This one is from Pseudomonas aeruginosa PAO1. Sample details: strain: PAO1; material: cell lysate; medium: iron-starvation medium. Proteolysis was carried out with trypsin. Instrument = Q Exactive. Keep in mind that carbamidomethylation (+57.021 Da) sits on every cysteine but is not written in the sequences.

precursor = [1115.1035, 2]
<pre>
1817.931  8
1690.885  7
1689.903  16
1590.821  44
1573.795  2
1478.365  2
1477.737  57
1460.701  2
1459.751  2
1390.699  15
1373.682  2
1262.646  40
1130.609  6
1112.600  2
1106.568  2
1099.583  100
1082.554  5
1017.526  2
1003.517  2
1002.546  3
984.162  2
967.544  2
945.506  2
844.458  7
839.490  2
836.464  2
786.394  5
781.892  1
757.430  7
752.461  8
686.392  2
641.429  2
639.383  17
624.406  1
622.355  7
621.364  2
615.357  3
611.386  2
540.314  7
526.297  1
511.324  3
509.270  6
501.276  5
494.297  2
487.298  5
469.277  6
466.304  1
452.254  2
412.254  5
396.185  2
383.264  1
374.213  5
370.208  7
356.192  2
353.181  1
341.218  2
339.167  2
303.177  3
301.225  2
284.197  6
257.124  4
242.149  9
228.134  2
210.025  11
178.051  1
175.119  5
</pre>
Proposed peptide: GILQQVISQYPGTSAAQLAQR, almost certain, 99%
Mods: none; Chemical formula: C97H161N29O31; Monoisotopic mass: 2228.1913 Da; Error: +0.5 ppm; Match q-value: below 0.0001; Residues whose order the peaks leave open: G1-L3, P11-G12
Fragment annotation: y(1) = 175.119; internal-QV = 228.134; internal-LQ = 242.149; internal-QQ = 257.124; b(3) = 284.197; y(2) = 303.177; internal-QVI = 341.218; internal-QQV = 356.192; internal-LQQ = 370.208; y(3) = 374.213; b(4) = 412.254; internal-LQQV = 469.277; y(4) = 487.298; b(5) = 540.314; a(6) = 611.386; y(5) = 615.357; b(6)-H2O = 621.364; b(6)-NH3 = 622.355; b(6) = 639.383; y(6) = 686.392; b(7) = 752.461; y(7) = 757.430; b(8) = 839.490; y(8) = 844.458; y(9) = 945.506; b(9) = 967.544; y(11)-NH3 = 1082.554; y(11) = 1099.583; b(10)-H2O = 1112.600; b(10) = 1130.609; y(12) = 1262.646; y(13)-NH3 = 1373.682; y(13) = 1390.699; y(14)-NH3 = 1460.701; y(14) = 1477.737; y(15)-NH3 = 1573.795; y(15) = 1590.821; y(16) = 1689.903; y(17) = 1817.931